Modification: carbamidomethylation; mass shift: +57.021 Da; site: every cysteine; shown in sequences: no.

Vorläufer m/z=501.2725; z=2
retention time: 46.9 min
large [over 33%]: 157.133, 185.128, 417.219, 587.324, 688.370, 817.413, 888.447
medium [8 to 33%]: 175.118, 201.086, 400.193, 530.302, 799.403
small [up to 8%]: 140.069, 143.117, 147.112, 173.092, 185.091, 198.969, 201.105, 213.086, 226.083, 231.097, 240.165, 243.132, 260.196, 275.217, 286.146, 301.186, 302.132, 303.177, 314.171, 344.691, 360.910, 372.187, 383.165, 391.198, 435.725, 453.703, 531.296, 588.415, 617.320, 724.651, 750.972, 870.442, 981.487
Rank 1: LAETGLNQR
P(correct): 0.99
PTMs: none | Calculated monoisotopic mass: 1000.5302 Da | Error: +0.3 ppm | Explained intensity: 88% | Bonds covered: 8 of 8 | Species: Bdellovibrio bacteriovorus | Order taken from the database: none
What each peak is: 817.413 [y7]; 688.370 [y6]; 157.133 [a2]; 587.324 [y5]; 888.447 [y8]; 185.128 [b2]; 417.219 [y3]; 799.403 [y7-H2O]; 530.302 [y4]; 175.118 [y1]; 201.086 [AE internal]; 400.193 [y3-NH3]; 303.177 [y2]; 870.442 [y8-H2O]; 314.171 [b3]; 213.086 [ET-H2O internal]; 344.691 [y6^2+]; 435.725 [y8-H2O^2+]; 302.132 [AET internal]; 173.092 [AE-CO internal]; 231.097 [ET internal]

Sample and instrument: Proteolysis: trypsin. Fragmentation mode: HCD.